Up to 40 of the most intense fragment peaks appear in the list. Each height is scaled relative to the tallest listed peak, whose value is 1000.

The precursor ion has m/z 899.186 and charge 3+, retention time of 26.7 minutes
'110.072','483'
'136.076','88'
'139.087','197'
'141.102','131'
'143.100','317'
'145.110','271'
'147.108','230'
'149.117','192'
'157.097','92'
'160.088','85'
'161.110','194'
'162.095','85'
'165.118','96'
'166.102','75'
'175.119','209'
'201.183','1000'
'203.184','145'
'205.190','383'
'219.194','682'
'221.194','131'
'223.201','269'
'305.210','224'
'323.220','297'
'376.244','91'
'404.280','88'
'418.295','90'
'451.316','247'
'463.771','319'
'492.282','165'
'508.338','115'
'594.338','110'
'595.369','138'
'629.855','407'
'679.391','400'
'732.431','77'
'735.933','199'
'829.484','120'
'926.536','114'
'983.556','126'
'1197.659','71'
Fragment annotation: {"110.07": "imm. H", "305.21": "cleaved tag", "451.32": "y1+", "463.77": "y6++", "492.28": "y7++", "508.34": "y2+", "594.34": "b8++", "595.37": "y3+", "629.86": "b9++", "679.39": "b10++", "732.43": "y4+", "735.93": "b11++", "829.48": "y5+", "926.54": "y6+", "983.56": "y7+"}
Putative IDs: {"(itraq8)-NSDRTPLVAVLLEGPPHSGK(itraq8)": "99%"}
Modifications: an iTRAQ 8-plex tag on the N-terminus and an iTRAQ 8-plex tag on K20 | Matched intensity: 37% | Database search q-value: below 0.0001

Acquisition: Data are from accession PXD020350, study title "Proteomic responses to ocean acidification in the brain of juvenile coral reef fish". The sample under study is from Acanthochromis polyacanthus. Digestion enzyme: trypsin. Acquisition was done on Q Exactive HF.